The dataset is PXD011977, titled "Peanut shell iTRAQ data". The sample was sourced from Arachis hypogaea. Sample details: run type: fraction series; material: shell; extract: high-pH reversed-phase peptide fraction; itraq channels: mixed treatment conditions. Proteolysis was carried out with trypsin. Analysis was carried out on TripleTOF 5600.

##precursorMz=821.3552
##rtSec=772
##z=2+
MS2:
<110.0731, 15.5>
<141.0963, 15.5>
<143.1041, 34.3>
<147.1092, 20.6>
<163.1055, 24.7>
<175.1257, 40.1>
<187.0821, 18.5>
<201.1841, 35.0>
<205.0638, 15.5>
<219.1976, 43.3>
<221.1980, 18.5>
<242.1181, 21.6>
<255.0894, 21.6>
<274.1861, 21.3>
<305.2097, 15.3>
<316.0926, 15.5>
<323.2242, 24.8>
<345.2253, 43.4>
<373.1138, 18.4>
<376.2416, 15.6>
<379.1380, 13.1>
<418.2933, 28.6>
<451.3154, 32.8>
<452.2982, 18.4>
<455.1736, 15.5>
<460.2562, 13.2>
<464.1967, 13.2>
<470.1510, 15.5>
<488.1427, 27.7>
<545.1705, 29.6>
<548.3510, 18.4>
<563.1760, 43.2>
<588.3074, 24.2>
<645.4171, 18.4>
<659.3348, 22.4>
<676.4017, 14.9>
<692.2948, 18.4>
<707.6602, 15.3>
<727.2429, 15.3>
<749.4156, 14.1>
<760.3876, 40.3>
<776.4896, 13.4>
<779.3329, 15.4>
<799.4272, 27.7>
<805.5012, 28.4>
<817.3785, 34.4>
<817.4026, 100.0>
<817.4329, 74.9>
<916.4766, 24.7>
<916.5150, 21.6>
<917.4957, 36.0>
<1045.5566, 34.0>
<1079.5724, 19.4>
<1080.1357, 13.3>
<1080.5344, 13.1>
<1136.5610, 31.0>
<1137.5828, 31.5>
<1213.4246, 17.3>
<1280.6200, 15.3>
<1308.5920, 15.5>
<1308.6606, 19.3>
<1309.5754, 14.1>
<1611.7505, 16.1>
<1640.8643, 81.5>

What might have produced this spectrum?
1. [+42.0106]-SGM[+15.9949]GDGYVGTAQDAVR (99%)

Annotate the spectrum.
y8 = 817.40, y3 = 345.23, b6 = 563.18, y7 = 760.39, y11 = 1136.56, b6-H2O = 545.17, b5-H2O = 488.14, y9 = 916.48, y5 = 588.31, y6 = 659.33, y2 = 274.19, b4-H2O = 373.11, b3-H2O = 316.09, y13 = 1308.59, y4 = 460.26